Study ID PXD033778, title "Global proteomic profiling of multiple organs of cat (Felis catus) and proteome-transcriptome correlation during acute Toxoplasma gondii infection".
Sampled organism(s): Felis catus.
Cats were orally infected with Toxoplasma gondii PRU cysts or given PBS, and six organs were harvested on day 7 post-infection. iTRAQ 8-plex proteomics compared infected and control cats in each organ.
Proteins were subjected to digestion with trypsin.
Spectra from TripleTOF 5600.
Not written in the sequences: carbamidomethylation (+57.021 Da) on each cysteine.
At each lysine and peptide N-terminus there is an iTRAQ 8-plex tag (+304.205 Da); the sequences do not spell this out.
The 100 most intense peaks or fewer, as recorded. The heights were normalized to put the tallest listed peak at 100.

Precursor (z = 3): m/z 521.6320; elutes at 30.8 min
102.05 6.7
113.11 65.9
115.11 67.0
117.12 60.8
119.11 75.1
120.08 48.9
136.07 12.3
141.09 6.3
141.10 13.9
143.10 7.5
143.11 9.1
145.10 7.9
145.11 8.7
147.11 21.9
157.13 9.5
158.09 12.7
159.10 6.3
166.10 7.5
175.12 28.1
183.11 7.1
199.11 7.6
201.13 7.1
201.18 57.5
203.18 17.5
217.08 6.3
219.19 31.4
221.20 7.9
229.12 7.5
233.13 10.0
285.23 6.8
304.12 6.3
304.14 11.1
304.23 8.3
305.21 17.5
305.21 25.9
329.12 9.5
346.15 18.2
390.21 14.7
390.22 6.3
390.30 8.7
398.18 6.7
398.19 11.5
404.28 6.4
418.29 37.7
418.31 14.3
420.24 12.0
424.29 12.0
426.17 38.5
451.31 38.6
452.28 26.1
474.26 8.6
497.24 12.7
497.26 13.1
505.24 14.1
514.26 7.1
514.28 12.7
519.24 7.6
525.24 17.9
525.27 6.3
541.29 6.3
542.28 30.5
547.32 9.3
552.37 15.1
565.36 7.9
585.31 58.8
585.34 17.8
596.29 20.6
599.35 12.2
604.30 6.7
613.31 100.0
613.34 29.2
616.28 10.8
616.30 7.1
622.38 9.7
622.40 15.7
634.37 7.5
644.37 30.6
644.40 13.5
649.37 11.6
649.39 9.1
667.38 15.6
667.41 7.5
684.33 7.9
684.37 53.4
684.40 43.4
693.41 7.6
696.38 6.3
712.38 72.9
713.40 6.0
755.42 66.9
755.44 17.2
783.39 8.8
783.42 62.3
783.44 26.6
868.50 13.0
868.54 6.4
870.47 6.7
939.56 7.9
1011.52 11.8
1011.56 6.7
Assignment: LFGAPEPSTIAR
Certainty: 0.90
PTMs: only the fixed ones
Molecular formula: C64[13C]7H115N18[15N]O20
Calculated monoisotopic mass: 1561.8771 Da
Precursor error: -1.9 ppm
Bond coverage: 7 of 11
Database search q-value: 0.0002
Source protein: HTH La-type RNA-binding domain-containing protein (LARP1, A0ABI7X0W8)
Observed mass: 1561.874 Da
Annotation: 119.11: reporter ion, 115.11: reporter ion, 755.42: y(7)-H2O, 113.11: reporter ion, 117.12: reporter ion, 418.29: b(1), 644.37: y(6), 175.12: y(1), 305.21: cleaved tag, 622.40: b(3), 158.09: y(1)-NH3, 547.32: y(5), 390.30: a(1), 565.36: b(2), 693.41: b(4), 870.47: y(8), 102.05: Imm-E